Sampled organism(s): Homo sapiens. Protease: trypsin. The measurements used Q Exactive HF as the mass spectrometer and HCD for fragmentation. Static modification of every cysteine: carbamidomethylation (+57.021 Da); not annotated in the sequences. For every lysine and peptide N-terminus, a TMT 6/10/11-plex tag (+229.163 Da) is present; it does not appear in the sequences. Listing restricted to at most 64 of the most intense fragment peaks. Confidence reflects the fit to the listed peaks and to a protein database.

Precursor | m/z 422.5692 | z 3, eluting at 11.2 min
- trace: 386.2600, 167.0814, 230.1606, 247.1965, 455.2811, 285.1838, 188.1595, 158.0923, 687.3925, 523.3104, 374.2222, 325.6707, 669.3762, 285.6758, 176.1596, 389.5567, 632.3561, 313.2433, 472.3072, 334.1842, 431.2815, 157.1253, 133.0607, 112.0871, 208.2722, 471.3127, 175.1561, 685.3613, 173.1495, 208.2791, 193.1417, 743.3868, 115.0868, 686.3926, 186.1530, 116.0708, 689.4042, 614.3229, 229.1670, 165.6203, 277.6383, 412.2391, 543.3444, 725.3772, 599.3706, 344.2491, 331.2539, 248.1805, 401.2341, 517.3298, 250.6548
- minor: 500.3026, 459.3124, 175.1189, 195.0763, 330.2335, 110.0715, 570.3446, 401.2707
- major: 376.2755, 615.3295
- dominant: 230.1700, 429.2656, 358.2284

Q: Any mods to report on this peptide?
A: Yes, report oxidation on M6.

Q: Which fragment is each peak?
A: 230.17 [tag ion] | 330.23 [a1] | 358.23 [b1] | 376.28 [y1] | 401.23 [prec-CH4SO(3+)] | 401.27 [a2] | 412.24 [b2-NH3] | 429.27 [b2] | 459.31 [y2-CH4SO] | 472.31 [a3] | 500.30 [b3] | 523.31 [y2] | 615.33 [b4] | 725.38 [b5-H2O] | 743.39 [b5]

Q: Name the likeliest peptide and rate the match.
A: QAADQM[Oxidation]K
Chance of being right: 99%
Also possible: none

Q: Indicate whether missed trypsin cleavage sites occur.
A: The peptide contains none.

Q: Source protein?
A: Radixin (RDX, P35241), residues 406 to 412.